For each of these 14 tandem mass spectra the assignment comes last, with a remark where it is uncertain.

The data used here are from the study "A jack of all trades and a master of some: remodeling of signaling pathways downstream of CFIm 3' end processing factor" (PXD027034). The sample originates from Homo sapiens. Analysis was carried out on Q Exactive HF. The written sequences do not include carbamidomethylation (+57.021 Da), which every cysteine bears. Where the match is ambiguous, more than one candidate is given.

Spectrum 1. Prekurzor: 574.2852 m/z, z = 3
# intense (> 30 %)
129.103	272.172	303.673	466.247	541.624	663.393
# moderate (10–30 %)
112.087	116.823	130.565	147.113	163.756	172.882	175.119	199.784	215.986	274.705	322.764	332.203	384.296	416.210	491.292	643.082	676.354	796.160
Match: none found

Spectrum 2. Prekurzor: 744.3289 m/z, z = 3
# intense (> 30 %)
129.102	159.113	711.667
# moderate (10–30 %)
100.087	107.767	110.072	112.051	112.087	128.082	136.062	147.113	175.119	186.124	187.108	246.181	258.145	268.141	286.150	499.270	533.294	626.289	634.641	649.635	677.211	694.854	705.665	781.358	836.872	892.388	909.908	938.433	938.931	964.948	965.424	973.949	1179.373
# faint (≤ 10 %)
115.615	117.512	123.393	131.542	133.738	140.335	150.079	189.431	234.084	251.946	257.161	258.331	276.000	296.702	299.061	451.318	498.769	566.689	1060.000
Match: not identified

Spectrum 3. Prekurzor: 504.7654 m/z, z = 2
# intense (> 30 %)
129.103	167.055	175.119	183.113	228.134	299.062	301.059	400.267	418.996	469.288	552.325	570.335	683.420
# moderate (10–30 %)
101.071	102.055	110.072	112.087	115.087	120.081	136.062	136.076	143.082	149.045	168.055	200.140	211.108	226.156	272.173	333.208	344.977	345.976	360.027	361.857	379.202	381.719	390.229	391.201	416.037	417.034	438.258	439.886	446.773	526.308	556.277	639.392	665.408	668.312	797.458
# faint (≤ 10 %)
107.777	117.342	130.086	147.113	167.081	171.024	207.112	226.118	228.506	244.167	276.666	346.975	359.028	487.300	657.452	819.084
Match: LNLTS[Phospho]PKR
Probability correct: 85%
Other candidates: LNLT[Phospho]SPKR (15%)
Peak annotations (first sequence): 112.09 is immonium R-NH3, 175.12 is y1, 200.14 is a2, 211.11 is b2-NH3, 228.13 is b2, 391.20 is y6(2+), 400.27 is y3, 469.29 is y4-H3PO4, 570.34 is y5-H3PO4, 668.31 is y5, 683.42 is y6-H3PO4, 797.46 is y7-H3PO4

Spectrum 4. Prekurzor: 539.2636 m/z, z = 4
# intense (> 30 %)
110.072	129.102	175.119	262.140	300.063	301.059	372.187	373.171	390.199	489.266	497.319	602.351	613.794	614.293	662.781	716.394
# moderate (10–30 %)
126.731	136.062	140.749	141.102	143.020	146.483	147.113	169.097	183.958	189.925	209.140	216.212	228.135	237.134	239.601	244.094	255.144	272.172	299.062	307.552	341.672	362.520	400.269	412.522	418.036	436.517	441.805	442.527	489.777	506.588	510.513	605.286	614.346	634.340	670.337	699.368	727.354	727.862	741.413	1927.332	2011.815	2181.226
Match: no confident match

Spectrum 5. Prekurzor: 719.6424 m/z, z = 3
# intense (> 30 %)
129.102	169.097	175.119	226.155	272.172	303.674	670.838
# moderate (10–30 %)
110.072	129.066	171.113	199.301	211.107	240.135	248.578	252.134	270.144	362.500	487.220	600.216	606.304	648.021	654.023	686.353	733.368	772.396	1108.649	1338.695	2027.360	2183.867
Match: unidentified

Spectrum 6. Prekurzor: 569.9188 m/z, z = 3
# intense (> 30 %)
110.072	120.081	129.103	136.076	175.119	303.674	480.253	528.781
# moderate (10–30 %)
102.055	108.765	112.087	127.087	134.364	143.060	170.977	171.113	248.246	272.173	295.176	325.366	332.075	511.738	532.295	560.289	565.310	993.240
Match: unidentified

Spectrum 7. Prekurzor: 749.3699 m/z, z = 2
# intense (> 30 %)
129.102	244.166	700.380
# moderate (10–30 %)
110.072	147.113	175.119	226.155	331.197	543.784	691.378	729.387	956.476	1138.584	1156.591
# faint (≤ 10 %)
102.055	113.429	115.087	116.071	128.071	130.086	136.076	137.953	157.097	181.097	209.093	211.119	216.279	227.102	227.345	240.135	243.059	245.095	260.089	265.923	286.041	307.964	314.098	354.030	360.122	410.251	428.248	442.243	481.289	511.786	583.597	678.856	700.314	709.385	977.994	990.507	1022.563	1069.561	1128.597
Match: not identified

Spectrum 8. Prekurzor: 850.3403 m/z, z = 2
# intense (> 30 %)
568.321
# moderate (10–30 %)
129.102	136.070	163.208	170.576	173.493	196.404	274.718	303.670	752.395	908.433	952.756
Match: no reliable match

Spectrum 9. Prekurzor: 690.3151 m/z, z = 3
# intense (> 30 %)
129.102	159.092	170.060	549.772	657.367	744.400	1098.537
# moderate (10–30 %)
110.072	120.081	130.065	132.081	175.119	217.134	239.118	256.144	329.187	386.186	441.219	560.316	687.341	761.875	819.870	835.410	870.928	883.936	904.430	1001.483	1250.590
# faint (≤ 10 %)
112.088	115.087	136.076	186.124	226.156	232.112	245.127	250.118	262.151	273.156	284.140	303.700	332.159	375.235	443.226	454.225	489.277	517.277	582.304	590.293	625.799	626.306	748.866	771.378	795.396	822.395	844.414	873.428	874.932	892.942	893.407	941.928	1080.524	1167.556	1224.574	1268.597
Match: WPFSGKTS[Phospho]PPCSPANLSR
Probability correct: 95%
Peak annotations: 112.09 is immonium R-NH3, 120.08 is immonium F, 159.09 is immonium W, 175.12 is y1, 186.12 is int GK, 245.13 is y2-NH3, 256.14 is a2, 262.15 is y2, 273.16 is int SGK, 284.14 is b2, 329.19 is y6(2+), 332.16 is int PFS, 375.24 is y3, 489.28 is y4, 517.28 is int PFSGK, 549.77 is y10(2+), 560.32 is y5, 657.37 is y6, 744.40 is y7, 819.87 is y15(2+), 844.41 is y16-H3PO4(2+), 873.43 is b8-H3PO4, 892.94 is y17-H3PO4(2+), 893.41 is y16(2+), 904.43 is y8, 941.93 is y17(2+), 1001.48 is y9, 1080.52 is y10-H2O, 1098.54 is y10, 1167.56 is y11-H3PO4, 1268.60 is y12-H3PO4

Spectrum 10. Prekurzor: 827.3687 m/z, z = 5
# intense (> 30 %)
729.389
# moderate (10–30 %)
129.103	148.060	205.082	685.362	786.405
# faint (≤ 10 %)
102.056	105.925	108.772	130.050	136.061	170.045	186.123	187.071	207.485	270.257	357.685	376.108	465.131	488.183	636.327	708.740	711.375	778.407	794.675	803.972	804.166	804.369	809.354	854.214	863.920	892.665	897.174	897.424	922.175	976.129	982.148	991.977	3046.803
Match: unassigned

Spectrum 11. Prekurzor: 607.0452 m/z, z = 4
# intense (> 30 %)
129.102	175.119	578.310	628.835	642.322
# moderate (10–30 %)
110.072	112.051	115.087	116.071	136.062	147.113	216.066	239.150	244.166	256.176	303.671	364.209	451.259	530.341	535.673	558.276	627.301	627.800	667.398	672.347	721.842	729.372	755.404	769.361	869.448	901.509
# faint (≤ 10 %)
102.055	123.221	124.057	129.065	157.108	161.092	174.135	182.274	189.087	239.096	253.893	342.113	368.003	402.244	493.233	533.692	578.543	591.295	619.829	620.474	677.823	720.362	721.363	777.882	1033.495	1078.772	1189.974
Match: unknown

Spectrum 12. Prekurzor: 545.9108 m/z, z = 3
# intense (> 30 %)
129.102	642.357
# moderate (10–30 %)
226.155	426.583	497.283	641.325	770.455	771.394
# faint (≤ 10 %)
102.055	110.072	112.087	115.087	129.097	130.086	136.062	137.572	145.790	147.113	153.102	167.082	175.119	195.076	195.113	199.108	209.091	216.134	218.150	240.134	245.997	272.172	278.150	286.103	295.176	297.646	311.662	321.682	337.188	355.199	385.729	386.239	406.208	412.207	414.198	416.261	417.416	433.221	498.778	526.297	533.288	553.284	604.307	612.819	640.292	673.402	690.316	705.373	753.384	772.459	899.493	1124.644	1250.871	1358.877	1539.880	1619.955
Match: unidentified

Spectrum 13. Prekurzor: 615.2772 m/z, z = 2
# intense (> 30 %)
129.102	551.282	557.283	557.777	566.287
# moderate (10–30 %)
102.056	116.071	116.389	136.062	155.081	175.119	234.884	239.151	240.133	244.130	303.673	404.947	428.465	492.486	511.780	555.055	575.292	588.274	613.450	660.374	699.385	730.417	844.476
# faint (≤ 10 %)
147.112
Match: not identified

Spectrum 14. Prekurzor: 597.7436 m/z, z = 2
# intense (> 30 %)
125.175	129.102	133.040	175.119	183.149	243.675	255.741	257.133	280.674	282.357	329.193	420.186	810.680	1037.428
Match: unassigned